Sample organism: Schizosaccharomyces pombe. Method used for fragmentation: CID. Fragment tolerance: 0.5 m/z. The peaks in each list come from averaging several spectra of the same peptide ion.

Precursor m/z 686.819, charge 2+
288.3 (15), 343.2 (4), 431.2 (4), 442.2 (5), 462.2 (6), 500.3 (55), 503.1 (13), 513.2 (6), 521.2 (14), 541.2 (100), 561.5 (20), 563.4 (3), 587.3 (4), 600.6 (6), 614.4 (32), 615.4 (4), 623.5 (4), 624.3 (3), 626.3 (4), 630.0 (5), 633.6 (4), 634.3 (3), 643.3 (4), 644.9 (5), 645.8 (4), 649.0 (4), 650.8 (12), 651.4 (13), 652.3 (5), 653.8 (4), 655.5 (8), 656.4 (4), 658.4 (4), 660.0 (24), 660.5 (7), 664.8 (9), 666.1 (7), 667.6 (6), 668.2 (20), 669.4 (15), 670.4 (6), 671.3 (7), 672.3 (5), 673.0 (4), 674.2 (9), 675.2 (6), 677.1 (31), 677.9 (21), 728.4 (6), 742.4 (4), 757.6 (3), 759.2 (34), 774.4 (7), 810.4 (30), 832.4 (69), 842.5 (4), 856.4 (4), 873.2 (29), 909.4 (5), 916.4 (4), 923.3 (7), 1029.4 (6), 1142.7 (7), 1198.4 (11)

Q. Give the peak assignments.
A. y2 (288.3), y6^2+ (343.2), b4 (442.2), y4 (500.3), a5 (513.2), b5 (541.2), y5 (614.4), y6-NH3 (668.2), b6-NH3 (671.3), b7-NH3 (742.4), b7 (759.2), y7 (832.4), b8-NH3 (856.4), b8 (873.2), b11 (1198.4)

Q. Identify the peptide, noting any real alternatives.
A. C(pyrocam)PSNVFANPDIR
Est. probability: 99%
Other contenders: nothing close

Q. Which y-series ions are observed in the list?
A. y2, y4, y5, y6 and y7.

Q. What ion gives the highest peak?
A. The ion b5 accounts for m/z 541.2: the first 5 residues (CPSNV), charge 1+.